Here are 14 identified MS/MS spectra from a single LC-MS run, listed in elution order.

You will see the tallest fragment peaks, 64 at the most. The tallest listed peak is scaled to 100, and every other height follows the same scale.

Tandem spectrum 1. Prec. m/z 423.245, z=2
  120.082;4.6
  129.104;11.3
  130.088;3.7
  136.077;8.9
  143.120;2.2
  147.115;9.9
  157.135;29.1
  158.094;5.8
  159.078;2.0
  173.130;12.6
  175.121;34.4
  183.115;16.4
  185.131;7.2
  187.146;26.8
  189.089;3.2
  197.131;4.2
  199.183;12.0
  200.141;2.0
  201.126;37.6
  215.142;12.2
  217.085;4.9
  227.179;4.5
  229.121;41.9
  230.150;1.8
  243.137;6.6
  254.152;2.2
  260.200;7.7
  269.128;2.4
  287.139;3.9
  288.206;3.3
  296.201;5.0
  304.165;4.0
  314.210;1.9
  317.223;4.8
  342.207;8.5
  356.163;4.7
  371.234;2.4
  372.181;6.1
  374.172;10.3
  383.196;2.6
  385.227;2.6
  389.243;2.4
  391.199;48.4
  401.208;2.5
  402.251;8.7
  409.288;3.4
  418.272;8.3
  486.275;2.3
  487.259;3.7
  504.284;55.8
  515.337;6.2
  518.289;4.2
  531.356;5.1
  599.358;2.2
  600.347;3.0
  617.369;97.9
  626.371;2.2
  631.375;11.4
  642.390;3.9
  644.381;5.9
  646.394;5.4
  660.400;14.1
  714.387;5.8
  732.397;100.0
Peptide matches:
1) IDLLSER, probability 99%
Elemental formula: C36H64N10O13 | Intensity explained: 63% | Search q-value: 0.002 | Precursor neutral mass: 844.475 Da
Peaks accounted for: {"175.12": "y1+", "304.17": "y2+", "391.20": "y3+", "504.28": "y4+", "617.37": "y5+", "732.40": "y6+", "229.12": "b2+", "342.21": "b3+", "158.09": "y1-NH3+", "287.14": "y2-NH3+", "374.17": "y3-NH3+", "486.28": "y4-H2O+", "487.26": "y4-NH3+", "599.36": "y5-H2O+", "600.35": "y5-NH3+", "714.39": "y6-H2O+", "201.13": "a2+", "314.21": "a3+", "189.09": "int SE-CO", "199.18": "int LL-CO", "217.09": "int SE", "227.18": "int LL"}
Another precursor seems to contribute: ALELTGLK [z=2] - y1+ 147.12, b2+ 185.13, y2+ 260.20, y3+ 317.22, y4+ 418.27, y5+ 531.36, y6+ 660.40

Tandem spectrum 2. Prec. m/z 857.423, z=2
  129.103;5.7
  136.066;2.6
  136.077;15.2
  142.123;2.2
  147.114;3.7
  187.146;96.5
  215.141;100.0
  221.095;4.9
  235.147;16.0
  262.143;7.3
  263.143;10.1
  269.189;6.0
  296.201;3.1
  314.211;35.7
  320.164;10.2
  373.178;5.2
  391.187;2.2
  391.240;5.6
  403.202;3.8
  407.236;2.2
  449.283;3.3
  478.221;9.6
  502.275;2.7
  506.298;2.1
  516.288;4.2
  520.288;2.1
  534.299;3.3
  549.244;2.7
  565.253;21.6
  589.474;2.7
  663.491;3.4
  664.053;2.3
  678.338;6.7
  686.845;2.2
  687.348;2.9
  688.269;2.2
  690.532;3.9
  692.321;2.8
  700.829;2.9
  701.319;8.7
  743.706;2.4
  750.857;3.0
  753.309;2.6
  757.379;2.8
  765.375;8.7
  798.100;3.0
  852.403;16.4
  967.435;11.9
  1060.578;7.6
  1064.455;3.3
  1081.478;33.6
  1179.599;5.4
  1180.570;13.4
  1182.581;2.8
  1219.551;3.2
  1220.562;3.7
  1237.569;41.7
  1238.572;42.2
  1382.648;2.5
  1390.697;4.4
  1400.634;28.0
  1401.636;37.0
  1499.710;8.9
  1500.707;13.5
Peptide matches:
1) TIVYGVNDSSLSSEDK, probability 99%
Elemental formula: C72H116N18O30 | Intensity explained: 84% | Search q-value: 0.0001 | Precursor neutral mass: 1712.831 Da
Peaks accounted for: {"147.11": "y1+", "262.14": "y2+", "391.19": "y3+", "478.22": "y4+", "565.25": "y5+", "678.34": "y6+", "765.38": "y7+", "852.40": "y8+", "967.44": "y9+", "1081.48": "y10+", "1237.57": "y12+", "1400.63": "y13+", "1499.71": "y14+", "215.14": "b2+", "314.21": "b3+", "534.30": "b5+", "129.10": "y1-H2O+", "373.18": "y3-H2O+", "1064.46": "y10-NH3+", "1219.55": "y12-H2O+", "296.20": "b3-H2O+", "516.29": "b5-H2O+", "187.15": "a2+", "221.10": "int YG", "235.15": "int VY-CO", "263.14": "int VY", "320.16": "int VYG", "136.08": "Y immonium", "1220.56": "y12-H2O+ 13C", "1238.57": "y12+ 13C", "1401.64": "y13+ 13C", "1500.71": "y14+ 13C"}

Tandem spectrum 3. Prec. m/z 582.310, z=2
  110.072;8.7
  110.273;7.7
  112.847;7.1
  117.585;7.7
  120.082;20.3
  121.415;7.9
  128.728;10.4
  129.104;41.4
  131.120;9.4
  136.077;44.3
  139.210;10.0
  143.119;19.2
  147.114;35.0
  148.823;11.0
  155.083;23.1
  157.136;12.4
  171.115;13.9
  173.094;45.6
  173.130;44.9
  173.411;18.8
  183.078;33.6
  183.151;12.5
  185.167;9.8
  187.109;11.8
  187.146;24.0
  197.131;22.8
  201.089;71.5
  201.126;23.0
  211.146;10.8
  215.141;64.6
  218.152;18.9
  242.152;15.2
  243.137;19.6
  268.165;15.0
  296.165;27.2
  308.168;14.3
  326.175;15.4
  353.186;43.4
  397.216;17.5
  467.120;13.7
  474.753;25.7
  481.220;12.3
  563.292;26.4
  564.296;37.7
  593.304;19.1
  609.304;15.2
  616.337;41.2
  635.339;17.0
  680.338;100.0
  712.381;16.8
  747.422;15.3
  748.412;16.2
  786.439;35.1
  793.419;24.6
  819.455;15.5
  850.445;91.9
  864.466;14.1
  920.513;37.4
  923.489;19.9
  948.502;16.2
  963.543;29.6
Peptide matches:
1) EALGLSIM(ox)DAK, probability 99%
Elemental formula: C49H86N12O18S | Intensity explained: 43% | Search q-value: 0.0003 | Precursor neutral mass: 1162.605 Da
Peaks accounted for: {"147.11": "y1+", "218.15": "y2+", "593.30": "y5+", "680.34": "y6+", "793.42": "y7+", "397.22": "y7++", "850.45": "y8+", "201.09": "b2+", "129.10": "y1-H2O+", "201.13": "y2-NH3+", "616.34": "y6-CH4SO+", "183.08": "b2-H2O+", "296.17": "b3-H2O+", "353.19": "b4-H2O+", "173.09": "a2+", "242.15": "int ALG"}

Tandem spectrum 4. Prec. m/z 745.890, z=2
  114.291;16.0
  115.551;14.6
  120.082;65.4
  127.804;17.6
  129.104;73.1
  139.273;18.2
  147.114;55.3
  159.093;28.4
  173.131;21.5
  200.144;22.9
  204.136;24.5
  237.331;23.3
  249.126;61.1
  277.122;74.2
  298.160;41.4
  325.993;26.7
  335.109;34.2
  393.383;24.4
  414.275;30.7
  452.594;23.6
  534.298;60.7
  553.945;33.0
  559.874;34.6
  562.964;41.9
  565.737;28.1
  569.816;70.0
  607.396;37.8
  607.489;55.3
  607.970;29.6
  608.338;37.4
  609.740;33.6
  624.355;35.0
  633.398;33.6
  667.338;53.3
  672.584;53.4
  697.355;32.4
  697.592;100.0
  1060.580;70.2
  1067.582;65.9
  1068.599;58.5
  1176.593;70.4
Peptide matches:
1) EFFPDEKPSPLGK, probability 90%
Elemental formula: C70H103N15O21 | Intensity explained: 30% | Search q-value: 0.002 | Precursor neutral mass: 1489.765 Da
Peaks accounted for: {"147.11": "y1+", "204.14": "y2+", "414.28": "y4+", "1067.58": "y10+", "534.30": "y10++", "277.12": "b2+", "129.10": "y1-H2O+", "249.13": "a2+", "120.08": "F immonium"}

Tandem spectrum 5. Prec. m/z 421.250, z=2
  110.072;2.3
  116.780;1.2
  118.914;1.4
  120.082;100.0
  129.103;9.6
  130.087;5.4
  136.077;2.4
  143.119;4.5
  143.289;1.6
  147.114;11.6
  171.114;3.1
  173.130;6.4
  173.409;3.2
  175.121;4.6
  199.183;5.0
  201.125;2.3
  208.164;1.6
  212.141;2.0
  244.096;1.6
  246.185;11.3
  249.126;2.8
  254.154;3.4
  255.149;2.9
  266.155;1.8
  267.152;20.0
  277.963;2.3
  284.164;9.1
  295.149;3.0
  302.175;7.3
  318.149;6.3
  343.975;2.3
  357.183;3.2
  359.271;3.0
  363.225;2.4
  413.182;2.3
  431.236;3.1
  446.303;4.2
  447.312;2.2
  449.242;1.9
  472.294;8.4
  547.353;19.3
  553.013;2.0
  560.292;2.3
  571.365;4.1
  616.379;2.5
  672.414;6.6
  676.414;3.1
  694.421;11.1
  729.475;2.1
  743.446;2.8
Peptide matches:
1) FFTSIVK, probability 98%
Elemental formula: C42H64N8O10 | Intensity explained: 70% | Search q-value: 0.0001 | Precursor neutral mass: 840.485 Da
Peaks accounted for: {"147.11": "y1+", "246.19": "y2+", "359.27": "y3+", "446.30": "y4+", "547.35": "y5+", "694.42": "y6+", "295.15": "b2+", "129.10": "y1-H2O+", "130.09": "y1-NH3+", "676.41": "y6-H2O+", "267.15": "a2+", "173.13": "int SI-CO", "201.13": "int SI", "249.13": "int FT", "284.16": "int TSI-H2O", "302.18": "int TSI", "449.24": "int FTSI", "120.08": "F immonium"}

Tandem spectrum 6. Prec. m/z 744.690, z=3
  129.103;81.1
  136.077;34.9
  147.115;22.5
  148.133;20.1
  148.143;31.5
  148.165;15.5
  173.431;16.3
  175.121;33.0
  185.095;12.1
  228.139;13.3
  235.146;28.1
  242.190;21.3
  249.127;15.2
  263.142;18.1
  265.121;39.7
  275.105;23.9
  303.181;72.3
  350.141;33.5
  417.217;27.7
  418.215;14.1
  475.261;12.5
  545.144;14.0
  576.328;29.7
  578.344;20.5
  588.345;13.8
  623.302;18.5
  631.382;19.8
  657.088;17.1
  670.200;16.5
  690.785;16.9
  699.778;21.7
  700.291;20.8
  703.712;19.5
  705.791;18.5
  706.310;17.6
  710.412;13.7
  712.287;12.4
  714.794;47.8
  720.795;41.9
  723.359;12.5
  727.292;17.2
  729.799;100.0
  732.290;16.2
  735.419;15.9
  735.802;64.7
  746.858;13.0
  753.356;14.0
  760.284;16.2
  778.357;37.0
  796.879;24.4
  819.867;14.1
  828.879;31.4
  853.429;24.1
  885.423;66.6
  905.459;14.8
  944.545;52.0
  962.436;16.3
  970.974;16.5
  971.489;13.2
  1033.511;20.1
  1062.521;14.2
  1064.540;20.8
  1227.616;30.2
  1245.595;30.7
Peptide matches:
1) EYGILTGSM(ox)TTTHAYTADQR, probability 90%
Elemental formula: C94H146N26O35S | Intensity explained: 28% | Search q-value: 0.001 | Precursor neutral mass: 2231.048 Da
Peaks accounted for: {"175.12": "y1+", "303.18": "y2+", "418.22": "y3+", "753.36": "y6+", "1062.52": "y9+", "778.36": "y14++", "828.88": "y15++", "885.42": "y16++", "350.14": "b3+", "796.88": "y15-CH4SO++", "819.87": "y15-H2O++", "275.11": "b2-H2O+", "265.12": "a2+", "723.36": "p-CH4SO+++", "136.08": "Y immonium"}

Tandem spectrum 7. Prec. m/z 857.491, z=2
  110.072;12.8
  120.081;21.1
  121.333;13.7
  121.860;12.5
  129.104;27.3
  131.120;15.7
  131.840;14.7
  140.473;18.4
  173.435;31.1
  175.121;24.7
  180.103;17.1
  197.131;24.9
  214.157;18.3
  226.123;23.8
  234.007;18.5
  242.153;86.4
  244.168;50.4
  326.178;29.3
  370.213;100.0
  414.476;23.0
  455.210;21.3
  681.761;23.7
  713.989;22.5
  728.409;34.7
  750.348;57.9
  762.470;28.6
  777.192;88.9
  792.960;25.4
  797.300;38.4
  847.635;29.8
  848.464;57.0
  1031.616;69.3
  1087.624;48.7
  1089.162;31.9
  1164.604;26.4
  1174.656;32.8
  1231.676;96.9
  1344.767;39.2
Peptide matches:
1) IQQIGSPIDLYNKPK, probability 90%
Elemental formula: C78H128N20O23 | Intensity explained: 42% | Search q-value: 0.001 | Precursor neutral mass: 1712.967 Da
Peaks accounted for: {"244.17": "y2+", "762.47": "y6+", "1087.62": "y9+", "1174.66": "y10+", "1231.68": "y11+", "1344.77": "y12+", "242.15": "b2+", "370.21": "b3+", "129.10": "y1-H2O+", "728.41": "y13-NH3++", "214.16": "a2+"}

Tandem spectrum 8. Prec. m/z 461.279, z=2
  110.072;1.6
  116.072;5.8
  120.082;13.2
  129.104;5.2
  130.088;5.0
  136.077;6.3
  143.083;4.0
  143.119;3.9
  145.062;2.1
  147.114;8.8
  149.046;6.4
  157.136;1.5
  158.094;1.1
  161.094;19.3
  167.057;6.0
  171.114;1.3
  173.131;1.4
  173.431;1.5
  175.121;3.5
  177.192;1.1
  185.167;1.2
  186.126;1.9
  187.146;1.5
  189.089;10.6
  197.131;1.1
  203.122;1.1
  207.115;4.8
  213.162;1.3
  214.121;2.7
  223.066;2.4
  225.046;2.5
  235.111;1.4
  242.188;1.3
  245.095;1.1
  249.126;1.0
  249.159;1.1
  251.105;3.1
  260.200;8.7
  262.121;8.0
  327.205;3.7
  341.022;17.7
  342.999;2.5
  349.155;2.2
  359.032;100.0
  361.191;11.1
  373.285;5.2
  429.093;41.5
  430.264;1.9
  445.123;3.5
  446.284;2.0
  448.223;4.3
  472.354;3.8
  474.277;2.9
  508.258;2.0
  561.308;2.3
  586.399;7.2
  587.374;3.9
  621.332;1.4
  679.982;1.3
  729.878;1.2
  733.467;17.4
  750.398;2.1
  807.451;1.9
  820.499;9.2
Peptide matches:
1) TSFNVILK, probability 99%
Elemental formula: C43H72N10O12 | Intensity explained: 34% | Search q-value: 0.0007 | Precursor neutral mass: 920.543 Da
Peaks accounted for: {"147.11": "y1+", "260.20": "y2+", "373.29": "y3+", "472.35": "y4+", "586.40": "y5+", "733.47": "y6+", "820.50": "y7+", "189.09": "b2+", "129.10": "y1-H2O+", "130.09": "y1-NH3+", "242.19": "y2-H2O+", "161.09": "a2+", "327.21": "int NVI", "349.16": "int SFN", "361.19": "int FNV", "448.22": "int SFNV", "474.28": "int FNVI", "120.08": "F immonium"}

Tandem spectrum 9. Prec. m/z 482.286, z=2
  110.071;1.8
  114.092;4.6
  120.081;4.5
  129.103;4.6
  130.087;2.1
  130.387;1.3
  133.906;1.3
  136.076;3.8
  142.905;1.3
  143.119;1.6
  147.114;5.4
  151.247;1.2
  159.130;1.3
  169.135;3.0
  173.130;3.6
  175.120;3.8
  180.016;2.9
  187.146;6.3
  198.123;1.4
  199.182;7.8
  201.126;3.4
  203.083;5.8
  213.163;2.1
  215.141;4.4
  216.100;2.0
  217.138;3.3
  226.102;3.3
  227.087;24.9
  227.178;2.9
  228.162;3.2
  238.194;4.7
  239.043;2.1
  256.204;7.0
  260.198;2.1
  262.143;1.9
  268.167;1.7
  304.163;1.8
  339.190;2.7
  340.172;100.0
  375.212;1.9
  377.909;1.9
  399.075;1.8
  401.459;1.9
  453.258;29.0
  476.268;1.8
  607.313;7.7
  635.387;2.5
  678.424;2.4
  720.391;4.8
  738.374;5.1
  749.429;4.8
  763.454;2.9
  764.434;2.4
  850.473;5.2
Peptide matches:
1) ITNFLIDK, probability 90%
Elemental formula: C45H74N10O13 | Intensity explained: 14% | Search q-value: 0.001 | Precursor neutral mass: 962.557 Da
Peaks accounted for: {"147.11": "y1+", "262.14": "y2+", "635.39": "y5+", "749.43": "y6+", "375.21": "y6++", "850.47": "y7+", "215.14": "b2+", "129.10": "y1-H2O+", "130.09": "y1-NH3+", "187.15": "a2+", "120.08": "F immonium"}

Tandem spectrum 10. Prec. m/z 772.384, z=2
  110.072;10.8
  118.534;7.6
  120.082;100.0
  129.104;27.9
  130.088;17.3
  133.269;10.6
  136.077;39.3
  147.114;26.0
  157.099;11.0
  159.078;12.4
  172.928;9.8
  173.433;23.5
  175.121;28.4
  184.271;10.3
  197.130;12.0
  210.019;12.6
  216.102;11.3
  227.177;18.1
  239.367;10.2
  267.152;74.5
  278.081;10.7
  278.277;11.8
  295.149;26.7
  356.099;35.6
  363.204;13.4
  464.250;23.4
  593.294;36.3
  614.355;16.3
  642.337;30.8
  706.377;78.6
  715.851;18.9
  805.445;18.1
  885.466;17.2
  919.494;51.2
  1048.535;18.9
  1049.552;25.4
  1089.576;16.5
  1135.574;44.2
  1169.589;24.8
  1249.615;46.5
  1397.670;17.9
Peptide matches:
1) FFNSENVIETSTR, probability 99%
Elemental formula: C67H102N18O24 | Intensity explained: 53% | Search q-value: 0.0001 | Precursor neutral mass: 1542.753 Da
Peaks accounted for: {"175.12": "y1+", "363.20": "y3+", "464.25": "y4+", "593.29": "y5+", "706.38": "y6+", "805.45": "y7+", "919.49": "y8+", "1048.54": "y9+", "1135.57": "y10+", "1249.62": "y11+", "295.15": "b2+", "267.15": "a2+", "120.08": "F immonium"}

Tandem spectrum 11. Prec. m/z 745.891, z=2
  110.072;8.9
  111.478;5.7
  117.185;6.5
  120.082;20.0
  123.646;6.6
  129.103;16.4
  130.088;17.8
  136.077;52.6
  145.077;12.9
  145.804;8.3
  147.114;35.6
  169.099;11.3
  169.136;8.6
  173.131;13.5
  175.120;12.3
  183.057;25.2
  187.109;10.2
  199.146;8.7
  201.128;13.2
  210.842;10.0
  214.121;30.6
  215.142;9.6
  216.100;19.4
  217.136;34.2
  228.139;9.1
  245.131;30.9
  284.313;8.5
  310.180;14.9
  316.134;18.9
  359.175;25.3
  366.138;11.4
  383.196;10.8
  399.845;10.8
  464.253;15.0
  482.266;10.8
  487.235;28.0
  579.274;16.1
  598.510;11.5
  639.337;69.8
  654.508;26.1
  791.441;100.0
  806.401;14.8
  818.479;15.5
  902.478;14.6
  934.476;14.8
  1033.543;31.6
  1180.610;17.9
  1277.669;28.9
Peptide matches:
1) VNPFNQPGVEVYK, probability 90%
Elemental formula: C69H103N17O20 | Intensity explained: 62% | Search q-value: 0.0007 | Precursor neutral mass: 1489.767 Da
Peaks accounted for: {"147.11": "y1+", "310.18": "y2+", "791.44": "y7+", "1033.54": "y9+", "1180.61": "y10+", "1277.67": "y11+", "639.34": "y11++", "214.12": "b2+", "129.10": "y1-H2O+", "130.09": "y1-NH3+", "902.48": "y8-NH3+", "217.14": "int PF-CO", "245.13": "int PF", "359.18": "int NPF", "383.20": "int PGVE", "482.27": "int PGVEV", "487.24": "int PFNQ", "120.08": "F immonium", "136.08": "Y immonium"}

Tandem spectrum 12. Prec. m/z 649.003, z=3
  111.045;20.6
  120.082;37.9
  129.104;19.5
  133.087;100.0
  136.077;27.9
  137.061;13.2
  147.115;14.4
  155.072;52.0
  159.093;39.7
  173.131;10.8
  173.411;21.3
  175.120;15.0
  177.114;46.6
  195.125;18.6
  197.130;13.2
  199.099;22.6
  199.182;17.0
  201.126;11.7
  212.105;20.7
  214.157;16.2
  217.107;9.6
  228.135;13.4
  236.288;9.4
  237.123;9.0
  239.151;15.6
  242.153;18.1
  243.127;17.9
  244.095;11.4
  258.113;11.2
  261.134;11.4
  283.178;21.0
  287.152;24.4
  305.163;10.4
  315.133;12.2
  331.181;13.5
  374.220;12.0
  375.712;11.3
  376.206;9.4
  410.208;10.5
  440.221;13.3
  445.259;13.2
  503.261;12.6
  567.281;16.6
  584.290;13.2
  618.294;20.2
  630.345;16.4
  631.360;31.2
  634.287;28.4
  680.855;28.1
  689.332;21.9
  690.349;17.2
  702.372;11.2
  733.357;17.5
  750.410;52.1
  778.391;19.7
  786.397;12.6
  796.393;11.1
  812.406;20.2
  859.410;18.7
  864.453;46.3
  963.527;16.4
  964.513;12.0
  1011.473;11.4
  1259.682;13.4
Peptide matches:
1) QLIDDPNWVNPNLHNR, probability 90%
Elemental formula: C85H129N27O26 | Intensity explained: 21% | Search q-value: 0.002 | Precursor neutral mass: 1943.987 Da
Peaks accounted for: {"175.12": "y1+", "750.41": "y6+", "375.71": "y6++", "864.45": "y7+", "963.53": "y8+", "680.86": "y11++", "242.15": "b2+", "796.39": "b7+", "567.28": "b5-H2O+", "214.16": "a2+", "159.09": "W immonium"}

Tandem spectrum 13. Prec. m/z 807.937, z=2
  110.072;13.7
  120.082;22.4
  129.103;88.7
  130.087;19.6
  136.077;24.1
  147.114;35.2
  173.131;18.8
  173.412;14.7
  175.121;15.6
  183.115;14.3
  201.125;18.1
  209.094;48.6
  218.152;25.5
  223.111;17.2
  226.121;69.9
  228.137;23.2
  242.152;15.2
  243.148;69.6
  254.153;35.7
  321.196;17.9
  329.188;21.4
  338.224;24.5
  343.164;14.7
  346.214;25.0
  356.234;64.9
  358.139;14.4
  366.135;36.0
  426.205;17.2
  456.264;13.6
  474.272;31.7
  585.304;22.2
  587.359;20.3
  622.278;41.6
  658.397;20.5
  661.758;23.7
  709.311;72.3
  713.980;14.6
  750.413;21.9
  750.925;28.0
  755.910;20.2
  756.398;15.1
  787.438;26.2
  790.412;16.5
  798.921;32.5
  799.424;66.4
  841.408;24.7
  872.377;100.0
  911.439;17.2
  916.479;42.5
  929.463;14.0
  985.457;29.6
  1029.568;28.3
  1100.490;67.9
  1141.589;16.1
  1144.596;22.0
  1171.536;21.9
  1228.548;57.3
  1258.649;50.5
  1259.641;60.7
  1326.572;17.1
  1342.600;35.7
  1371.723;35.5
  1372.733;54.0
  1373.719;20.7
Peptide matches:
1) NKLNDLEEALQQAK via the M+1 peak, probability 90%
Elemental formula: C68H116N20O25 | Intensity explained: 48% | Precursor neutral mass: 1613.859 Da (M+1 peak)
Peaks accounted for: {"147.11": "y1+", "218.15": "y2+", "346.21": "y3+", "474.27": "y4+", "587.36": "y5+", "658.40": "y6+", "787.44": "y7+", "916.48": "y8+", "1029.57": "y9+", "1144.60": "y10+", "1258.65": "y11+", "1371.72": "y12+", "750.41": "y13++", "243.15": "b2+", "356.23": "b3+", "585.30": "b5+", "129.10": "y1-H2O+", "130.09": "y1-NH3+", "201.13": "y2-NH3+", "329.19": "y3-NH3+", "456.26": "y4-H2O+", "226.12": "b2-NH3+", "338.22": "b3-H2O+", "798.92": "p-NH3++", "343.16": "int LND", "799.42": "p-NH3++ 13C", "1372.73": "y12+ 13C"}

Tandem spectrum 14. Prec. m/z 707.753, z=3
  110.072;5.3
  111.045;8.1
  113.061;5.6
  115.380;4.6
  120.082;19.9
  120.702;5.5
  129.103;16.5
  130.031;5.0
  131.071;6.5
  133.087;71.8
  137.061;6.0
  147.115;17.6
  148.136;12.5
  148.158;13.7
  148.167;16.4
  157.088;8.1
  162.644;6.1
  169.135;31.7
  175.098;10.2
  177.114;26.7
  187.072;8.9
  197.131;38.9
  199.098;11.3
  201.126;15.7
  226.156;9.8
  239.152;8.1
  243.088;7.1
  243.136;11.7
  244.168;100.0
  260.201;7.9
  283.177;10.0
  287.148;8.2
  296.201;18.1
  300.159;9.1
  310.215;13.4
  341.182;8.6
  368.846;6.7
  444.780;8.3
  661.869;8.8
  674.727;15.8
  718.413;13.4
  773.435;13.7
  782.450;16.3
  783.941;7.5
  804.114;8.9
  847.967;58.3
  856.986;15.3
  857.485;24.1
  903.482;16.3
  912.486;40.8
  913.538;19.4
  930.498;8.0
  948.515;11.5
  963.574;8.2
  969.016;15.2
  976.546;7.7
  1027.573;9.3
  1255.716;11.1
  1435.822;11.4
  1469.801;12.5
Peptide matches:
1) VPVITGSLVDLAVQLEKDPK, probability 90%
Elemental formula: C96H165N23O30 | Intensity explained: 38% | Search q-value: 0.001 | Precursor neutral mass: 2120.237 Da
Peaks accounted for: {"147.12": "y1+", "244.17": "y2+", "857.49": "y7+", "1255.72": "y11+", "856.99": "y16++", "913.54": "y17++", "674.73": "y19+++", "197.13": "b2+", "296.20": "b3+", "129.10": "y1-H2O+", "226.16": "y2-H2O+", "341.18": "y3-H2O+", "300.16": "y5-NH3++", "963.57": "b10-H2O+", "169.14": "a2+", "310.22": "int PVI"}

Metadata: Peptides were generated by digestion with trypsin. Which instrument and fragmentation? Orbitrap Fusion and HCD.